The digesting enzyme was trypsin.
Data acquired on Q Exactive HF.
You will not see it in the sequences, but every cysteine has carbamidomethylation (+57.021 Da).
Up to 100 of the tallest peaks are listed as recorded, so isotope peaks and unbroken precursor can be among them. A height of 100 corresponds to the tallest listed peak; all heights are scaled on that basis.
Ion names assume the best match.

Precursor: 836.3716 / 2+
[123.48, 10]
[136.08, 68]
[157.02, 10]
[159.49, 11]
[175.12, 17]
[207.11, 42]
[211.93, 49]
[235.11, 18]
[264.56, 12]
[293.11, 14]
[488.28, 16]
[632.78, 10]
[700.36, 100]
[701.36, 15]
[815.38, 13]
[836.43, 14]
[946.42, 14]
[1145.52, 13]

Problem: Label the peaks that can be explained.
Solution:
mz,ion
175.12,y1 +R
488.28,y4 +IAE
700.36,y6 +PD
815.38,y7 +D
946.42,y8 +M
1145.52,y10 +AQ
235.11,b2 +SF
207.11,a2
293.11,internal YE
136.08,Imm-Y
701.36,y6+i

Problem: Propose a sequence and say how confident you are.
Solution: SFYEAQMDPDIAER [very strong]

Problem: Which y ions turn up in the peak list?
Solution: y1, y4, y6, y7, y8 and y10.

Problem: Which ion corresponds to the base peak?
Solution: m/z 700.36 corresponds to y6, i.e. the last 6 residues (PDIAER), charge 1+.

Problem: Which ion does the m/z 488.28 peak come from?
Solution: At m/z 488.28 the ion is y4, which denotes the last 4 residues (IAER), charge 1+.